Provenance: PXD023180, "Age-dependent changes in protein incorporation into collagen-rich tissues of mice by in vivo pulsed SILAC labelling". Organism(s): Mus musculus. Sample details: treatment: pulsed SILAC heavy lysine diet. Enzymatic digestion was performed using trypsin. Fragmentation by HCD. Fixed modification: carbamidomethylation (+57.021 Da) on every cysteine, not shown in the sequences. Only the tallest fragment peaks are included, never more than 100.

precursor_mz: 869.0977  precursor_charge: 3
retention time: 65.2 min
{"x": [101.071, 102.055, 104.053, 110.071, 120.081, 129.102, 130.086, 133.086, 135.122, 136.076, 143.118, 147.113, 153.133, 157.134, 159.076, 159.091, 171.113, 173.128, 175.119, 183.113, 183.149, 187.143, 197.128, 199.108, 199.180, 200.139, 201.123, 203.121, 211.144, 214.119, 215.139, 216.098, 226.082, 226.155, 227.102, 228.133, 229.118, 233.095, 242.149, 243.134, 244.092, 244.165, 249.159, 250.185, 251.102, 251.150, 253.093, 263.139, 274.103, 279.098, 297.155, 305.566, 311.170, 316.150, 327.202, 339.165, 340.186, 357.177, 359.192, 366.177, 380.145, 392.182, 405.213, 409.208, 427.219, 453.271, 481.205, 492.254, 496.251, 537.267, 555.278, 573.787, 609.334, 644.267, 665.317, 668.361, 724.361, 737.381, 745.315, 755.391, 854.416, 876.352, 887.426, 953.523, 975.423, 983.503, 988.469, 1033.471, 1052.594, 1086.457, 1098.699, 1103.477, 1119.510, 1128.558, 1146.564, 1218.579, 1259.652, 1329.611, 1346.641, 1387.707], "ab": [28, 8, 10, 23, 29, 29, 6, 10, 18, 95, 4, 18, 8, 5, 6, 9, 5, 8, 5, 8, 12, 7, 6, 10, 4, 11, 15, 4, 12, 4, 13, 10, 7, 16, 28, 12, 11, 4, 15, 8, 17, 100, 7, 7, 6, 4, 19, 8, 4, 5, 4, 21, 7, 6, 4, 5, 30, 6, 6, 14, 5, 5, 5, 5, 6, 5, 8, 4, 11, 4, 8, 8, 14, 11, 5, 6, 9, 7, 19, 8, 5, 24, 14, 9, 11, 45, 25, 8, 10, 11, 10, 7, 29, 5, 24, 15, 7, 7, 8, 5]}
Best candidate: IPELSQSLDYIQVMTYDLHDPK 95%
Calculated monoisotopic mass: 2604.2782 Da
Mass error: -2.6 ppm
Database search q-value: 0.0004
Precursor neutral mass: 2604.271 Da
Residues the ladder does not order: I1-P2, S5-Q6, L8-D9
Ion assignments:
* 244.165 = y2+
* 136.076 = immonium Y
* 983.503 = b9+
* 340.186 = b3+
* 1119.510 = y9+
* 129.102 = y1-H2O+
* 101.071 = immonium Q
* 227.102 = PE internal
* 988.469 = y8+
* 1146.564 = b10+
* 110.071 = immonium H
* 253.093 = HD internal
* 147.113 = y1+
* 226.155 = y2-H2O+
* 1218.579 = y10+
* 201.123 = LS internal
* 242.149 = IQ internal
* 609.334 = y5+
* 366.177 = DLH internal
* 887.426 = y7+
* 215.139 = EL-CO internal
* 211.144 = b2+
* 183.149 = a2+
* 228.133 = QV internal
* 200.139 = QV-CO internal
* 496.251 = y4+
* 229.118 = LD internal
* 199.108 = PE-CO internal
* 216.098 = SQ internal
* 104.053 = immonium M
* 724.361 = y6+
* 755.391 = b7+
* 243.134 = EL internal
* 555.278 = PELSQ internal
* 102.055 = immonium E
* 481.205 = DLHD internal
* 1346.641 = y11+
* 183.113 = LS-H2O internal
* 173.128 = LS-CO internal
* 1329.611 = y11-NH3+
* 1259.652 = b11+
* 737.381 = b7-H2O+
* 668.361 = b6+
* 316.150 = SLD internal
* 251.102 = DY-CO internal
* 427.219 = PELS internal
* 359.192 = y3+
* 130.086 = y1-NH3+
* 1128.558 = b10-H2O+
* 380.145 = TYD internal
* 392.182 = LDY internal
* 405.213 = YIQ internal
* 279.098 = DY internal
* 453.271 = b4+
* 1387.707 = b12+
* 233.095 = MT internal
* 251.150 = LH internal